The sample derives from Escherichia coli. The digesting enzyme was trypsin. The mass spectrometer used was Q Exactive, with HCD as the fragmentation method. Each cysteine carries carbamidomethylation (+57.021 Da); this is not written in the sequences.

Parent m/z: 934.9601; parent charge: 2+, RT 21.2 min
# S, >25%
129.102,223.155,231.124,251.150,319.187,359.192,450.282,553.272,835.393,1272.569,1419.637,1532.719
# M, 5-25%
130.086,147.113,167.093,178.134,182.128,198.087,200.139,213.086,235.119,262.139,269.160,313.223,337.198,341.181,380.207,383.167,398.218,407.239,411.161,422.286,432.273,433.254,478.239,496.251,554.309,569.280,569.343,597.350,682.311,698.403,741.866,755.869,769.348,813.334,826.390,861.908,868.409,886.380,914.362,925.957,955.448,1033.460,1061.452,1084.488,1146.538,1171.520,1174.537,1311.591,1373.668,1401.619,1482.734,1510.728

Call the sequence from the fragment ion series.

Precursor m/z 934.9601, charge 2+, neutral mass 1867.906 Da.

Here is the y series, read from the C-terminus and starting from water plus a proton (19.018):
y1 147.113: +128.095 = K
y2 262.139: +115.026 = D
y3 359.192: +97.053 = P
y4 496.251: +137.059 = H
y5 553.272: +57.021 = G
y6 682.311: +129.039 = E
y7 769.348: +87.037 = S
y8 868.409: +99.061 = V
y9 955.448: +87.039 = S
y10 1084.488: +129.040 = E
y11 1171.520: +87.032 = S
y12 1272.569: +101.049 = T
y13 1419.637: +147.068 = F
y14 1532.719: +113.082 = L/I
Difference between MH+ and the last y ion: 336.19 = unidentified residues

From a start of one proton (1.007), the b ions read from the N-terminal end:
b2 200.139: +199.132 = a gap, perhaps A + K
b3 337.198: +137.059 = H
b4 450.282: +113.084 = L/I
b5 597.350: +147.068 = F
b6 698.403: +101.053 = T
b ion 1373.668: +675.265 = unidentified residues
b ion 1510.728: +137.060 = H
Mass difference, last b ion to MH+ minus H2O: 340.17 = unidentified residues

So far the sequence reads [199.132]HLFTSESVSEGHPDK, with masses in place of the unread parts. L stands for leucine or isoleucine, which have the same mass.

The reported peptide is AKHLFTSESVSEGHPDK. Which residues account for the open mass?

The gap of 199.132 is AK, calculated 199.132.
The whole peptide comes to 1867.906 Da, against 1867.906 measured.

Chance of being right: 0.99
Annotation: y1 147.113, y2 262.139, y3 359.192, y4 496.251, y5 553.272, y6 682.311, y7 769.348, y8 868.409, y9 955.448, y10 1084.488, y11 1171.520, y12 1272.569, y13 1419.637, y14 1532.719, y15(2+) 835.393, b2 200.139, b3 337.198, b4 450.282, b5 597.350, b6 698.403, b13 1373.668, b14 1510.728, b14(2+) 755.869, b16(2+) 861.908, y1-H2O 129.102, y1-NH3 130.086, y3-H2O 341.181, y4-H2O 478.239, y13-H2O 1401.619, y15-H2O(2+) 826.390, b2-H2O 182.128, b3-H2O 319.187, b4-H2O 432.273, b4-NH3 433.254, a4 422.286, a14 1482.734, prec-H2O(2+) 925.957, int PD 213.086, int HL-CO 223.155, int HP 235.119, int HL 251.150, int HLF 398.218, int SEGH 411.161